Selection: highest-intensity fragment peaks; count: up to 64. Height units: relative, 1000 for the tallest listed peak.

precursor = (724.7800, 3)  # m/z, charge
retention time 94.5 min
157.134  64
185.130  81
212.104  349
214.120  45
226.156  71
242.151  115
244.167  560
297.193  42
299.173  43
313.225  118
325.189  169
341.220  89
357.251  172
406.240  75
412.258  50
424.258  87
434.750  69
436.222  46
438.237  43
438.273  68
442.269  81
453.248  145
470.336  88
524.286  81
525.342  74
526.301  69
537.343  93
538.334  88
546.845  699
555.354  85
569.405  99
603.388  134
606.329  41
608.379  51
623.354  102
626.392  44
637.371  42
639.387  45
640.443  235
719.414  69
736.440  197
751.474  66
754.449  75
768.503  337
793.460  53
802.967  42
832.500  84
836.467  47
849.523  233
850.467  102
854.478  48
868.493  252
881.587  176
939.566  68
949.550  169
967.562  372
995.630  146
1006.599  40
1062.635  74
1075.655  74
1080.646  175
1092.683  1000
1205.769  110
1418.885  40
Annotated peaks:
* 244.167 = y2 +PK
* 357.251 = y3 +L
* 470.336 = y4 +L
* 569.405 = y5 +V
* 640.443 = y6 +A
* 768.503 = y7 +Q
* 881.587 = y8 +I
* 995.630 = y9 +N
* 1092.683 = y10 +P
* 546.845 = y10^2
* 1205.769 = y11 +L
* 603.388 = y11^2
* 1418.885 = y14 +GGV
* 341.220 = b4
* 442.269 = b5 +T
* 555.354 = b6 +I
* 626.392 = b7 +A
* 754.449 = b8 +Q
* 868.493 = b10 +GG
* 967.562 = b11 +V
* 1080.646 = b12 +L
* 226.156 = y2-H2O
* 751.474 = y7-NH3
* 1075.655 = y10-NH3
* 538.334 = y10-NH3^2
* 424.258 = b5-H2O
* 537.343 = b6-H2O
* 608.379 = b7-H2O
* 736.440 = b8-H2O
* 793.460 = b9-H2O
* 949.550 = b11-H2O
* 1062.635 = b12-H2O
* 313.225 = a4
* 939.566 = a11
* 157.134 = int(IA-CO)
* 185.130 = int(IA)
* 212.104 = int(PN)
* 214.120 = int(GGV)
* 242.151 = int(IQ)
* 299.173 = int(QAV)
* 325.189 = int(LPN)
* 412.258 = int(IQAV)
* 438.273 = int(LPNI)
* 453.248 = int(PNIQ)
* 524.286 = int(PNIQA)
* 623.354 = int(PNIQAV)
Peptide call: LGGITIAQGGVLPNIQAVLLPK
Confidence: 0.99
Elemental formula: C100H174N26O27
Share of listed intensity explained: 86%
Bond coverage: 16 of 21
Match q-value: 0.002
Neutral mass: 2171.318 Da
Order not shown by the fragments: L1-I4, P21-K22

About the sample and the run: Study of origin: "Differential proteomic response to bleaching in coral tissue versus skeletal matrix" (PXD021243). The digesting enzyme was trypsin. The fragmentation method was HCD, and the measurements were made on Q Exactive.